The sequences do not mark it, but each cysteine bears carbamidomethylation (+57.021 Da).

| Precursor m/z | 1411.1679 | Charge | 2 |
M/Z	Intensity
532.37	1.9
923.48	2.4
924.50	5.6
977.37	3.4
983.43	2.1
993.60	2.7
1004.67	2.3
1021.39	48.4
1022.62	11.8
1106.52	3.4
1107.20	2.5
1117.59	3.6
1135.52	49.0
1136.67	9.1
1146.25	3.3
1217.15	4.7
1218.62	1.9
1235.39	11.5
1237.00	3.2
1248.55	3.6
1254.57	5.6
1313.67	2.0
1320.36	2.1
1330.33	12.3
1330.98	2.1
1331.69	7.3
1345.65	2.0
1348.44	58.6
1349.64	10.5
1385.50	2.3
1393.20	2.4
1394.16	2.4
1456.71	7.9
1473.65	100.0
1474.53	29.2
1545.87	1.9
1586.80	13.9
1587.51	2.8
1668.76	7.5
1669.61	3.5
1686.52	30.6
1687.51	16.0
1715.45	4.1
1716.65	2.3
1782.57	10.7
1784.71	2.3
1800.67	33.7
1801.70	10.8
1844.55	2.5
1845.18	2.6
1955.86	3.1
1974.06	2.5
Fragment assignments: 924.50 [y8], 1021.39 [y9 +P], 1135.52 [y10 +N], 1248.55 [y11 +I], 1473.65 [y13 +PQ], 1586.80 [y14 +L], 1974.06 [y17 +EEE], 1254.57 [y22++], 977.37 [b9], 1106.52 [b10 +E], 1235.39 [b11 +E], 1348.44 [b12 +L], 1686.52 [b15 +PQI], 1800.67 [b16 +N], 1456.71 [y13-NH3], 1955.86 [y17-H2O], 1330.33 [b12-H2O], 1668.76 [b15-H2O], 1782.57 [b16-H2O], 1136.67 [y10 isotope], 1474.53 [y13 isotope], 1687.51 [b15 isotope], 1801.70 [b16 isotope]
Call: ALEEQYGGEEELPQINPGFNNTPFK [probable, 90%]
Modifications: none | Calculated mass: 2820.3243 Da | Share of listed intensity explained: 83% | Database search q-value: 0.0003 | Order not shown by the fragments: A1-E3, E4-G8, P13-Q14, G18-K25

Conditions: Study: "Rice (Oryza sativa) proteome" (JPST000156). Source organism: Oryza sativa. Sample conditions: material: undifferentiated cultured cells; extract: tryptic digest. The proteins were cleaved with trypsin. Instrument: LTQ Orbitrap. Fragments were measured at unit resolution, so match them within 0.5 m/z.